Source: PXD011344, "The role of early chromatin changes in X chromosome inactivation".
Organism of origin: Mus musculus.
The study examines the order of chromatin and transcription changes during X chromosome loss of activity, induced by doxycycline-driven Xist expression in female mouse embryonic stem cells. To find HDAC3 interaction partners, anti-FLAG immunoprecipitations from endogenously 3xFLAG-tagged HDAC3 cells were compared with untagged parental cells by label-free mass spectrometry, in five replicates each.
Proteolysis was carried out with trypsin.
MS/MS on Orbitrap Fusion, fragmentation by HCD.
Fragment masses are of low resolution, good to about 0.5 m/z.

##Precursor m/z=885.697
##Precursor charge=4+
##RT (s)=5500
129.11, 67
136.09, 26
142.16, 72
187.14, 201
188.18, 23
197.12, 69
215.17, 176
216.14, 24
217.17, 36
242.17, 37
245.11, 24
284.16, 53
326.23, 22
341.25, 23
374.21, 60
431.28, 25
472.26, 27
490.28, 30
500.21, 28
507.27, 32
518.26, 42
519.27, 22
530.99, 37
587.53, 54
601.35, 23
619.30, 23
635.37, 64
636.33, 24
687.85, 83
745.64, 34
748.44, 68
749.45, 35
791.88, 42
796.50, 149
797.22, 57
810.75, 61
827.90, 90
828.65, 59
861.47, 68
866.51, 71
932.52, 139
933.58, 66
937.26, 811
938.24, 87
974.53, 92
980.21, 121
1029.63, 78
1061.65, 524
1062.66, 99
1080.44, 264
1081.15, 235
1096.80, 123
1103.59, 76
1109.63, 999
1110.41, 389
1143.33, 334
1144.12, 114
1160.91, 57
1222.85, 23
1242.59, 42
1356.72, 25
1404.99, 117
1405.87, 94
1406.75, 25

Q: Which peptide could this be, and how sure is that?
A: ITSGPFEPDLYKSEMEVQDAELKALLQSSASR
P(correct): 99%
Could also be: nothing close

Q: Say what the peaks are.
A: 136.09 [Imm-Y] | 187.14 [a2] | 197.12 [b2-18] | 215.17 [b2] | 284.16 [b3-18] | 341.25 [b4-18] | 431.28 [y8^2] | 490.28 [y5-17] | 507.27 [y5] | 530.99 [y10^2] | 587.53 [y11^2] | 635.37 [y6] | 636.33 [y6 M+1] | 687.85 [y13^2] | 748.44 [y7] | 749.45 [y7 M+1] | 861.47 [y8] | 932.52 [y9] | 933.58 [y9 M+1] | 937.26 [y25^3] | 980.21 [y26^3 or y18-17^2] | 1061.65 [y28^3] | 1080.44 [y29^3] | 1096.80 [y20^2] | 1109.63 [y30^3] | 1143.33 [y31^3] | 1160.91 [y21^2] | 1404.99 [y25^2]

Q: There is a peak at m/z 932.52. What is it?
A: At m/z 932.52 the ion is y9, which denotes the last 9 residues (ALLQSSASR), charge 1+.